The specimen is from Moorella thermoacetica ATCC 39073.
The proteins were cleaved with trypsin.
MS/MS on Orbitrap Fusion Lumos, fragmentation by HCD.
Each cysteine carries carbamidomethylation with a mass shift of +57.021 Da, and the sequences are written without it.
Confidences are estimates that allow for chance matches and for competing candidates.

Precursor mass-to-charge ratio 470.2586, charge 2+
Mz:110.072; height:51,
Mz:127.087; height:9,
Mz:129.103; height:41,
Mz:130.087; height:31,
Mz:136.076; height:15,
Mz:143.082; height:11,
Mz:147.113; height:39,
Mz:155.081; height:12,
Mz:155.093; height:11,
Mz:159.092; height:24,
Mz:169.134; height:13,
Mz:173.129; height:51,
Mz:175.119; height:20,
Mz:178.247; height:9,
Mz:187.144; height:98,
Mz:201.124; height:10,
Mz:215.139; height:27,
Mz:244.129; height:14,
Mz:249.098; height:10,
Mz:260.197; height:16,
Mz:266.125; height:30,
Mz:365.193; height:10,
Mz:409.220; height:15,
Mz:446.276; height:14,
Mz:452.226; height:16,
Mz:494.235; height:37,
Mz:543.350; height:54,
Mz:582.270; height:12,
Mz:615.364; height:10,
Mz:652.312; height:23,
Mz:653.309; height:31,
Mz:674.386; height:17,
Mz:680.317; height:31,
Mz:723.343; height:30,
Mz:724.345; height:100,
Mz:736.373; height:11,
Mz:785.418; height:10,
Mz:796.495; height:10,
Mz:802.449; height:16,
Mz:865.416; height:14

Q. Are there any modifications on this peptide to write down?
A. None to report.

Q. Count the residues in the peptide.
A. It contains 7 residues.

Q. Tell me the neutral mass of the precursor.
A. 938.503 Da, where the mass equals 2 times (m/z − 1.00728).

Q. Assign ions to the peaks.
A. {"y1+": 147.113, "y2+": 260.197, "y3+": 446.276, "y5+": 674.386, "y6+": 802.449, "b2+": 266.125, "b3+": 365.193, "b4+": 494.235, "b5+": 680.317, "y1-H2O+": 129.103, "y1-NH3+": 130.087, "y6-NH3+": 785.418, "b2-NH3+": 249.098, "imm. H": 110.072, "imm. W": 159.092}

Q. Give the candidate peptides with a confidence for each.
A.
  HQVEWLK | 99%

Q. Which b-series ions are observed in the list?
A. b2, b3, b4 and b5.